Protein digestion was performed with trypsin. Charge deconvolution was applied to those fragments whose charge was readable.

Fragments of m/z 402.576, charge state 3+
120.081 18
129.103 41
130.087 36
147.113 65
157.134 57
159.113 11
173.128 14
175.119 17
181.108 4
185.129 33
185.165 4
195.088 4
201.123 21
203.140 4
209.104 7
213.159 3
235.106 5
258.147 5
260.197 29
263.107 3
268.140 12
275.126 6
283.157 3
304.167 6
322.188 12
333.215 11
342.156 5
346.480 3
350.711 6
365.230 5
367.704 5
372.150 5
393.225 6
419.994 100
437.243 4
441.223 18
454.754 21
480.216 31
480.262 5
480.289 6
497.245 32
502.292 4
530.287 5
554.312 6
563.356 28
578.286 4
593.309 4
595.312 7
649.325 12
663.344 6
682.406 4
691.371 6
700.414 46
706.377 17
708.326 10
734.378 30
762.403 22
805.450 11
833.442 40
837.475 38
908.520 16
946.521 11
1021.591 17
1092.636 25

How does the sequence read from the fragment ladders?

The precursor ion (m/z 402.576, charge 3+) has a neutral mass of 1204.706 Da.

Start at 19.018 (water plus a proton) and follow the y series from the C-terminus:
y1 147.113: +128.095 = K
y2 260.197: +113.084 = L/I
y? 563.356: +303.159 = a gap that could be F + R
y? 700.414: +137.058 = H
y? 837.475: +137.061 = H
y? 908.520: +71.045 = A
y? 1021.591: +113.071 = L/I
y? 1092.636: +71.045 = A
Last y -> MH+ (whole peptide): 113.08 = L/I

The b-ion series, read from the N-terminus, with a start of 1.007 (one proton):
b2 185.129: +184.122 = a gap that could be A + L/I
b? 946.521: +761.392 = residues not identified by this step
Whole peptide (MH+, less water) minus the last b ion: 241.18 = a gap that could be K + L/I

Reading, N- to C-terminus: LALAHH[gap 303.159]LK (unresolved stretches are given as masses). Mass does not tell L from I, so L stands for either.

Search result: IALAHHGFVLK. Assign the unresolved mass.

GFV weighs 303.158, for the gap of 303.159.
Calculated mass 1204.708 Da; observed 1204.706 Da.

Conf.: 0.99
Labelled peaks: 147.113 is y1, 260.197 is y2, 563.356 is y5, 700.414 is y6, 350.711 is y6^2+, 837.475 is y7, 908.520 is y8, 454.754 is y8^2+, 1021.591 is y9, 1092.636 is y10, 185.129 is b2, 322.188 is b6^2+, 946.521 is b9, 129.103 is y1-H2O, 130.087 is y1-NH3, 157.134 is a2, 181.108 is internal-AH-CO, 185.165 is internal-VL-CO, 195.088 is internal-HG, 209.104 is internal-AH, 213.159 is internal-VL, 275.126 is internal-HH, 304.167 is internal-GFV, 342.156 is internal-HGF, 393.225 is internal-ALAH, 441.223 is internal-HGFV, 120.081 is immonium F